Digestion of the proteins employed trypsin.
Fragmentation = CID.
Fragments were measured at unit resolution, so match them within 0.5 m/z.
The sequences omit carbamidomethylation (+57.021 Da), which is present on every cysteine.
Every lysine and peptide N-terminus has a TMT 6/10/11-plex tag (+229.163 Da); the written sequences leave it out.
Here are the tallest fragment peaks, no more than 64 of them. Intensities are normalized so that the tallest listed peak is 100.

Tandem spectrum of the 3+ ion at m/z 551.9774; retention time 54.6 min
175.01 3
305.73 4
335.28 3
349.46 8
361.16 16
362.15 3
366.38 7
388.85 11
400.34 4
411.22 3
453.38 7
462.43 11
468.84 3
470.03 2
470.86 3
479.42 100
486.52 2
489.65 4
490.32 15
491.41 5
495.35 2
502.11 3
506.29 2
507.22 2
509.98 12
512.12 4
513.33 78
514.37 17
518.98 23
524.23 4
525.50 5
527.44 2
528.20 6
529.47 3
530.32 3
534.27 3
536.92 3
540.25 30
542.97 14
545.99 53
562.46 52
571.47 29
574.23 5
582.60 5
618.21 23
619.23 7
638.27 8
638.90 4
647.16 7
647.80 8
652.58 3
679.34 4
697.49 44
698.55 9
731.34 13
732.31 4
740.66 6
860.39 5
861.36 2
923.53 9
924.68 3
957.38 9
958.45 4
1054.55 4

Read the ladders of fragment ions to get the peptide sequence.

Precursor m/z 551.9774 at 3+ works out to 1652.910 Da neutral mass.

y ions in order from the C-terminus, measured from water plus a proton (19.018):
y1 175.01: +155.99 = R
y2 361.16: +186.15 = W
y3 490.32: +129.16 = E
y4 618.21: +127.89 = Q
y5 731.34: +113.13 = L/I
y6 860.39: +129.05 = E
y7 957.38: +96.99 = P
Step from the final y ion to the whole peptide (MH+): 696.54 = a gap, left open

The b ladder begins at 1.007 (a proton) and is read from the N-terminus:
b2 400.34: +399.33 = a gap (could be A + V, or G + L/I, after taking off the terminal +229.16, in either order)
b3 513.33: +112.99 = L/I
b5 697.49: +184.16 = a gap (could be A + L/I, or P + S, in either order)
b7 923.53: +226.04 = a gap (could be E + P, or L/I + L/I, in either order)

These steps get as far as [gap 399.33]L[gap 184.16]PELQEWR, leaving the gaps open. Mass does not tell L from I, so L stands for either.

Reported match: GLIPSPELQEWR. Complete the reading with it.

Gap 399.33 -> [+229.1629]-GL (399.268)
Gap 184.16 -> PS (184.085)
Peptide mass: 1652.909 Da (calculated).

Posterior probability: 0.99
Annotation:
175.01 y1
361.16 y2
490.32 y3
618.21 y4
731.34 y5
860.39 y6
957.38 y7
479.42 y7^2
571.47 y9^2
400.34 b2
513.33 b3
697.49 b5
923.53 b7
462.43 b7^2
518.98 b8^2
647.80 b10^2
562.46 y9-H2O^2
495.35 b3-H2O
388.85 b6-H2O^2
509.98 b8-H2O^2
545.99 precursor-H2O^3
362.15 y2+i
491.41 y3+i
514.37 b3+i
619.23 y4+i
698.55 b5+i
732.31 y5+i
861.36 y6+i
924.68 b7+i
958.45 y7+i